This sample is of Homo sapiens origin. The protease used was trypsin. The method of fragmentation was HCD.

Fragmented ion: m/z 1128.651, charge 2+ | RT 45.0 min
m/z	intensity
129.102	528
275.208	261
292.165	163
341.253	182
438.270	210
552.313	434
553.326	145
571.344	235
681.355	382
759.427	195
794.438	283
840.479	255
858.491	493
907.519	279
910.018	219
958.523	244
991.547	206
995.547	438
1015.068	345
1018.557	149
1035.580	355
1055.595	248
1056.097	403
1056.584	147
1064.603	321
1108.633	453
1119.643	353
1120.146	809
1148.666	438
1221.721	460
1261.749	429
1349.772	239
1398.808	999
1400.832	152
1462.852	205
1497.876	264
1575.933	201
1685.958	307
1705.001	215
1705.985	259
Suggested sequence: KVITESTVHLIQLLENYKK
Assignment confidence: secure
Lower-ranked matches: nothing close
Modifications: none
Chemical formula: C103H174N26O30
Calculated mass: 2255.2889 Da
Matched intensity: 93%
Cleavages seen: 16 of 18
Neutral mass: 2255.287 Da
Ions assigned: y1-H2O 129.102 | y2 275.208 | int YK 292.165 | b3 341.253 | y3 438.270 | y4 552.313 | b5 571.344 | y5 681.355 | b7 759.427 | y6 794.438 | b8-H2O 840.479 | b8 858.491 | y7 907.519 | b16²⁺ 910.018 | y16²⁺ 958.523 | b17²⁺ 991.547 | b9 995.547 | y17²⁺ 1015.068 | y8-NH3 1018.557 | y8 1035.580 | b18²⁺ 1055.595 | y18-NH3²⁺ 1056.097 | y18²⁺ 1064.603 | b10 1108.633 | p-H2O²⁺ 1119.643 | p-NH3²⁺ 1120.146 | y9 1148.666 | b11 1221.721 | y10 1261.749 | b12 1349.772 | y11 1398.808 | b13 1462.852 | y12 1497.876 | b14 1575.933 | y14 1685.958